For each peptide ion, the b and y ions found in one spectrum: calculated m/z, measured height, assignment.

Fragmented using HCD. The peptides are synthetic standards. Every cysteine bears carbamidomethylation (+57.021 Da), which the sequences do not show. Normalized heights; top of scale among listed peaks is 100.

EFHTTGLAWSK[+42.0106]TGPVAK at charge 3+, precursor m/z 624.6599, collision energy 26
147.113 17 "y1"
218.150 29 "y2"
258.116 5 "b4++"
371.727 13 "y7++"
414.177 7 "b3"
414.271 20 "y4"
415.243 24 "y8++"
471.293 47 "y5"
508.282 36 "y9++"
515.225 3 "b4"
572.340 87 "y6"
673.294 11 "b6"
742.446 49 "y7"
786.378 43 "b7"
829.478 100 "y8"
857.415 94 "b8"
863.433 11 "b16++"
1015.557 26 "y9"
1043.495 17 "b9"
1130.526 13 "b10"

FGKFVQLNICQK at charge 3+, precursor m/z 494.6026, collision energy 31
147.113 19 "y1"
205.097 4 "b2"
275.171 17 "y2"
333.192 17 "b3"
354.197 13 "b6++"
435.202 100 "y3"
480.261 25 "b4"
548.286 70 "y4"
579.329 51 "b5"
662.329 100 "y5"
667.866 17 "y11++"
707.388 67 "b6"
775.413 67 "y6"
820.472 6 "b7"
1002.540 4 "y8"
1149.609 3 "y9"

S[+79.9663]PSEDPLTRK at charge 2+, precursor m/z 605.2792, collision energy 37
147.113 1 "y1"
265.058 5 "b2"
303.214 3 "y2"
307.703 8 "y5++"
352.090 1 "b3"
365.216 1 "y6++"
404.262 5 "y3"
429.738 1 "y7++"
473.254 1 "y8++"
517.346 4 "y4"
521.780 7 "y9++"
614.398 100 "y5"
729.425 14 "y6"
858.468 16 "y7"
945.500 10 "y8"

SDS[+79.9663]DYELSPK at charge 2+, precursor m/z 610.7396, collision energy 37
147.113 28 "y1"
203.066 20 "b2"
244.166 100 "y2"
331.198 60 "y3"
426.211 2 "y7++"
444.282 23 "y4"
485.092 3 "b4"
573.324 27 "y5"
736.388 24 "y6"
851.415 7 "y7"
1018.413 2 "y8"

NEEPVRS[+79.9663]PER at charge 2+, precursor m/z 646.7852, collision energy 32
175.119 54 "y1"
244.093 37 "b2"
373.135 17 "b3"
401.214 100 "y3"
460.721 49 "y7++"
525.242 19 "y8++"
568.213 8 "y4"
892.356 8 "b7"
920.435 14 "y7"
1118.451 12 "b9"

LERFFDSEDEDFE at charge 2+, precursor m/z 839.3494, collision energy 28
148.060 26 "y1"
295.129 44 "y2"
399.235 15 "b3"
512.740 3 "b8++"
546.303 8 "b4"
570.254 17 "b9++"
634.775 6 "b10++"
692.289 14 "b11++"
693.372 22 "b5"
808.399 44 "b6"
895.431 15 "b7"
1024.473 34 "b8"
1139.500 40 "b9"
1268.543 21 "b10"
1383.570 100 "b11"

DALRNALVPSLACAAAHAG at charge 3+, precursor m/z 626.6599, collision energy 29
147.076 2 "y2"
187.071 1 "b2"
284.135 10 "y3"
321.172 11 "b6++"
329.142 4 "y7++"
355.172 5 "y4"
364.661 2 "y8++"
377.714 8 "b7++"
421.203 1 "y9++"
426.210 9 "y5"
427.248 5 "b8++"
497.247 10 "y6"
513.245 88 "y11++"
519.291 1 "b10++"
562.779 4 "y12++"
570.299 3 "b5"
575.833 1 "b11++"
641.337 18 "b6"
657.277 19 "y7"
728.314 25 "y8"
754.421 52 "b7"
841.398 8 "y9"
853.489 100 "b8"
928.431 9 "y10"
1025.483 34 "y11"
1037.574 4 "b10"
1150.658 1 "b11"
1221.695 2 "b12"

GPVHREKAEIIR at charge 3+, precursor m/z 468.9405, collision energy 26
155.081 20 "b2"
402.727 30 "b7++"
438.246 20 "b8++"
507.806 20 "y8++"
530.330 10 "y4"
576.336 100 "y9++"
601.367 20 "y5"
625.870 60 "y10++"

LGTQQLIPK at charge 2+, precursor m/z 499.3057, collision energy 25
147.113 5 "y1"
171.113 7 "b2"
244.166 100 "y2"
272.160 3 "b3"
357.250 11 "y3"
363.729 2 "y6++"
400.219 2 "b4"
414.253 14 "y7++"
442.764 4 "y8++"
470.334 4 "y4"
528.278 4 "b5"
598.392 10 "y5"
641.362 12 "b6"
726.451 12 "y6"
754.446 15 "b7"
827.499 8 "y7"
884.520 19 "y8"

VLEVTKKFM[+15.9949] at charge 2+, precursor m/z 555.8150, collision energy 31
166.053 12 "y1"
213.160 74 "b2"
313.122 77 "y2"
342.202 40 "b3"
385.217 17 "y6++"
441.217 36 "y3"
441.271 47 "b4"
449.739 67 "y7++"
506.281 80 "y8++"
542.318 43 "b5"
569.312 28 "y4"
670.359 61 "y5"
670.413 36 "b6"
769.428 64 "y6"
798.508 85 "b7"
898.470 100 "y7"
945.577 60 "b8"
1011.554 18 "y8"

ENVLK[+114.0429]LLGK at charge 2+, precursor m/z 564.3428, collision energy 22
147.113 15 "y1"
204.134 97 "y2"
244.093 45 "b2"
317.218 36 "y3"
343.161 41 "b3"
393.266 10 "y6++"
430.302 61 "y4"
442.800 12 "y7++"
456.245 11 "b4"
499.821 13 "y8++"
672.440 80 "y5"
698.383 14 "b5"
785.524 100 "y6"
811.467 11 "b6"
884.593 44 "y7"
924.551 42 "b7"
981.573 11 "b8"
998.636 2 "y8"

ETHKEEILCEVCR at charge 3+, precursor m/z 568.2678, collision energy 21
175.119 6 "y1"
231.098 5 "b2"
335.150 12 "y2"
362.149 43 "y5++"
368.156 4 "b3"
377.672 4 "b6++"
418.691 41 "y6++"
434.218 53 "y3"
475.233 4 "y7++"
490.756 71 "b8++"
539.755 1 "y8++"
563.261 63 "y4"
570.771 31 "b9++"
604.276 1 "y9++"
625.294 2 "b5"
635.293 13 "b10++"
668.323 13 "y10++"
684.827 7 "b11++"
723.291 100 "y5"
736.853 27 "y11++"
754.337 6 "b6"
764.842 4 "b12++"
836.375 30 "y6"
867.421 19 "b7"
949.459 2 "y7"
980.505 8 "b8"

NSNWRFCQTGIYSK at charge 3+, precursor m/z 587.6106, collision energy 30
147.113 35 "y1"
199.108 10 "y3++"
202.082 47 "b2"
234.145 51 "y2"
316.125 5 "b3"
397.208 63 "y3"
510.292 5 "y4"
567.314 41 "y5"
630.314 24 "y10++"
668.361 45 "y6"
723.353 75 "y11++"
780.375 100 "y12++"
796.420 11 "y7"
823.891 52 "y13++"
965.405 4 "b7"
1103.519 5 "y9"